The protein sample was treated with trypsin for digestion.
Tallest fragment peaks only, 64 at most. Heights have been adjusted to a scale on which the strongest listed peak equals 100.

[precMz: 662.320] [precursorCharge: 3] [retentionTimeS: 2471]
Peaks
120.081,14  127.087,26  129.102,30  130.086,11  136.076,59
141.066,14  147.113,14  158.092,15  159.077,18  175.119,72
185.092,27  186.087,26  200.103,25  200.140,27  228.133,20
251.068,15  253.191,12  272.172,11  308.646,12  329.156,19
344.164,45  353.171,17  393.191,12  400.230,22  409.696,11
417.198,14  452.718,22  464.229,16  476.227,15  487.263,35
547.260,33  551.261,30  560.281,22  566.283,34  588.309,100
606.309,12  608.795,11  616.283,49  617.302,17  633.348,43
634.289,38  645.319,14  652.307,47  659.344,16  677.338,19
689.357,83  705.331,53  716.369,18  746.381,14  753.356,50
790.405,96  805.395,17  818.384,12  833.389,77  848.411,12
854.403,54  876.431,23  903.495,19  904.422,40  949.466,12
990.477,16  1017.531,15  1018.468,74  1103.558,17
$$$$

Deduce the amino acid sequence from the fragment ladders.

The precursor appears at m/z 662.320 with charge 3+; its neutral mass is 1983.938 Da.

y-ion series, C-terminus onward, starting at 19.018 (water plus a proton):
y1 175.119: +156.101 = R
y3 393.191: +218.072 = perhaps A + M(+15.99), or M + S (order unknown)
y4 464.229: +71.038 = A
y5 551.261: +87.032 = S
y6 652.307: +101.046 = T
y7 753.356: +101.049 = T
y8 854.403: +101.047 = T
From the last y ion to the whole peptide (MH+): 1130.54 = an open gap

b ladder, starting at 1.007 for a proton, read from the N-terminus:
b? 329.156: +328.149 = an open gap
b? 476.227: +147.071 = F
b? 547.260: +71.033 = A
b? 634.289: +87.029 = S
b? 705.331: +71.042 = A
b? 833.389: +128.058 = Q
b? 904.422: +71.033 = A
b? 1018.468: +114.046 = N

Across the two ladders, b 1018.468 to the complement of y 854.403: 113.08 = L/I

Together the steps give <gap 328.149>FASAQANLTTTSA<gap 218.072>R, with each open stretch written as its mass. L = Leu or Ile.

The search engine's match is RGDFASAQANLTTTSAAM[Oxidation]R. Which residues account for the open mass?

RGD accounts for the 328.149 gap (calc. 328.150).
AM[Oxidation] accounts for the 218.072 gap (calc. 218.073).
Total: 1983.943 Da calculated, 1983.938 Da from the precursor.

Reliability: 0.99
Fragment annotation: 175.12 y1+; 393.19 y3+; 464.23 y4+; 551.26 y5+; 652.31 y6+; 753.36 y7+; 854.40 y8+; 329.16 b3+; 476.23 b4+; 547.26 b5+; 634.29 b6+; 705.33 b7+; 353.17 b7++; 833.39 b8+; 417.20 b8++; 904.42 b9+; 452.72 b9++; 1018.47 b10+; 566.28 b11++; 158.09 y1-NH3+; 400.23 y4-CH4SO+; 487.26 y5-CH4SO+; 588.31 y6-CH4SO+; 689.36 y7-CH4SO+; 790.41 y8-CH4SO+; 903.50 y9-CH4SO+; 949.47 y9-H2O+; 1017.53 y10-CH4SO+; 616.28 b6-H2O+; 308.65 b6-H2O++; 344.16 b7-H2O++; 677.34 a7+; 805.40 a8+; 876.43 a9+; 990.48 a10+; 141.07 int AS-H2O; 159.08 int AS; 186.09 int AN; 200.10 int AQ; 200.14 int NL-CO; 228.13 int NL; 120.08 imm. F